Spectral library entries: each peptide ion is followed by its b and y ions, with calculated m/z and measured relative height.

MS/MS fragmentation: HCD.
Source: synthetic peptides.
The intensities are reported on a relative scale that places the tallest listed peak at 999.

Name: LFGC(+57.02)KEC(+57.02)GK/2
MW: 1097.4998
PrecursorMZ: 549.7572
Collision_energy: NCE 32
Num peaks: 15
147.113 60 y1
204.134 80 y2
261.160 150 b2
318.181 40 b3
364.165 190 y3
391.170 80 y6++
419.681 360 y7++
478.212 10 b4
493.208 999 y4
621.302 140 y5
735.349 20 b6
781.333 90 y6
838.355 819 y7
895.380 20 b7
985.423 180 y8

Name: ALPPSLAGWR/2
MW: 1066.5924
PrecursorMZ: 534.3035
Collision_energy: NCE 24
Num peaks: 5
185.128 20 b2
393.716 20 y7++
442.243 999 y8++
786.426 40 y7
883.478 70 y8

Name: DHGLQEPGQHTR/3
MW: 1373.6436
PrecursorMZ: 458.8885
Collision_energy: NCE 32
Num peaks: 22
175.119 110 y1
207.116 90 y3++
253.093 739 b2
271.146 20 y4++
276.132 20 b5++
276.167 190 y2
299.656 50 y5++
310.115 320 b3
340.654 10 b6++
348.183 789 y6++
413.226 360 y3
423.199 310 b4
541.284 160 y4
551.257 350 b5
561.786 40 y10++
598.306 509 y5
680.300 320 b6
695.358 999 y6
824.401 120 y7
834.374 20 b8
952.460 30 y8
962.433 10 b9

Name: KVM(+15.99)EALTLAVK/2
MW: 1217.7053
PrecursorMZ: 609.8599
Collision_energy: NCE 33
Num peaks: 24
147.113 999 y1
228.171 255 b2
246.181 549 y2
317.218 333 y3
344.689 39 b6++
375.206 78 b3
395.212 137 b7++
430.302 196 y4
451.754 39 b8++
487.273 59 b9++
496.278 78 y9++
504.249 59 b4
531.350 235 y5
575.286 157 b5
644.434 157 y6
688.370 235 b6
715.471 274 y7
789.417 666 b7
844.514 392 y8
902.502 510 b8
973.539 549 b9
991.549 431 y9
1072.607 98 b10
1090.618 196 y10